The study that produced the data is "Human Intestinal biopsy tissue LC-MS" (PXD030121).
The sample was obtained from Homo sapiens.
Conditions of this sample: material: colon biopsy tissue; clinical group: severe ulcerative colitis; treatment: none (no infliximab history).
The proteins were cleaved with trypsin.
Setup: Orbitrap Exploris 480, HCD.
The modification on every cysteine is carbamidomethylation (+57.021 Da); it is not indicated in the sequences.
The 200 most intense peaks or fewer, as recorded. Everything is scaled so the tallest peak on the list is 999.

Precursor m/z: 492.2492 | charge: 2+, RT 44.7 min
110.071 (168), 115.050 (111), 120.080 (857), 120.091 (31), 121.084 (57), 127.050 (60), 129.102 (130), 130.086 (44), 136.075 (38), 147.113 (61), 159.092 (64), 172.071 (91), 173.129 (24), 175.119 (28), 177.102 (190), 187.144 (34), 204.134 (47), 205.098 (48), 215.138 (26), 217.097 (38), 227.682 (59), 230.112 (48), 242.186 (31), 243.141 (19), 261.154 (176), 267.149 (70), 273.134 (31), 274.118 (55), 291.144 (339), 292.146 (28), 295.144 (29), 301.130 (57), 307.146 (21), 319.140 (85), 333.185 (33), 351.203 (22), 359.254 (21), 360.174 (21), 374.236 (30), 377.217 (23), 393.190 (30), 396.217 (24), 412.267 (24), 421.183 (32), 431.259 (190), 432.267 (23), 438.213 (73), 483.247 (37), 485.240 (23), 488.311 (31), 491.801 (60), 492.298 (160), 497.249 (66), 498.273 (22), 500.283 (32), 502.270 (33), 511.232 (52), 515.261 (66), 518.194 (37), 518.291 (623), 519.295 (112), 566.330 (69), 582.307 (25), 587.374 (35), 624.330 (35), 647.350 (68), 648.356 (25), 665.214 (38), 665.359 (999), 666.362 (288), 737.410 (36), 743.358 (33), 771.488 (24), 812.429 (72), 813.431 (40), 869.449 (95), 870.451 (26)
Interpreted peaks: 147.11: y1 +K, 204.13: y2 +G, 261.15: y3 +G, 374.24: y4 +L, 431.26: y5 +G, 518.29: y6 +S, 665.36: y7 +F, 333.19: y7(2+), 812.43: y8 +F, 869.45: y9 +G, 115.05: b2 +GG, 172.07: b3 +G, 319.14: b4 +F, 129.10: y1-18, 130.09: y1-17, 500.28: y6-18, 647.35: y7-18, 301.13: b4-18, 291.14: a4, 483.25: parent-18(2+), 177.10: int(GF-28), 205.10: int(GF), 267.15: int(FF-28), 295.14: int(FF), 120.08: imm. F, 121.08: imm. F isotope, 292.15: a4 isotope, 519.30: y6 isotope, 648.36: y7-18 isotope, 666.36: y7 isotope, 813.43: y8 isotope, 870.45: y9 isotope
What it could be:
* GGGFFSGLGGK: 0.99
Modified residues: none
Molecular formula: C45H66N12O13
Calculated mass: 982.4872 Da
Precursor error: -3.4 ppm
Share of listed intensity explained: 73%
Bond coverage: 9 of 10
From protein: Nuclear pore complex protein Nup214 (NUP214, P35658)
Residues: 1882-1892
Protein's organism: Homo sapiens
Residues whose order the peaks leave open: none